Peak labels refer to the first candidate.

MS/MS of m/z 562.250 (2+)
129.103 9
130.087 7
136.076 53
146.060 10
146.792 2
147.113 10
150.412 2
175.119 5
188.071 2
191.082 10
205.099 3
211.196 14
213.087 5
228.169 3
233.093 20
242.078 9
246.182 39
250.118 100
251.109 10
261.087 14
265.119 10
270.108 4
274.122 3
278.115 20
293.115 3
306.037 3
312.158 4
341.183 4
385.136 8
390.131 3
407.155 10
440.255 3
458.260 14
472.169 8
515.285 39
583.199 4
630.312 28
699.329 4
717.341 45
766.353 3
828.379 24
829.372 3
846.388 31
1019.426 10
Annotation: 147.113 [y1 +K], 246.182 [y2 +V], 458.260 [y4 +PD], 515.285 [y5 +G], 630.312 [y6 +N[Deamidated]], 717.341 [y7 +S], 846.388 [y8 +E], 278.115 [b2 +NY], 407.155 [b3 +E], 129.103 [y1-H2O], 130.087 [y1-NH3], 228.169 [y2-H2O], 440.255 [y4-H2O], 699.329 [y7-H2O], 828.379 [y8-H2O], 261.087 [b2-NH3], 390.131 [b3-NH3], 250.118 [a2], 213.087 [int. PD], 265.119 [int. YE-CO], 270.108 [int. N[Deamidated]GP], 293.115 [int. YE], 312.158 [int. PDV], 385.136 [int. N[Deamidated]GPD], 136.076 [imm Y]
Best candidate: NYESN[Deamidated]GPDVK
Probability: 99%
Other candidates: none found
Monoisotopic mass: 1122.4829 Da; Share of listed intensity explained: 80%; Backbone bonds with an ion: 7 of 9; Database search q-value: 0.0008; Protein match: DUF4167 domain-containing protein (BruAb1_1844, Q57B26); Observed mass: 1122.485 Da; Stretches of unproven order: N1-Y2, P7-D8

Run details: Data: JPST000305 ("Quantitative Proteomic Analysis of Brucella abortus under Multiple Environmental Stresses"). The sample was prepared from Brucella abortus. Experimental condition: strain: 104-M; material: cells. Digested with trypsin. For these measurements the instrument was Q Exactive.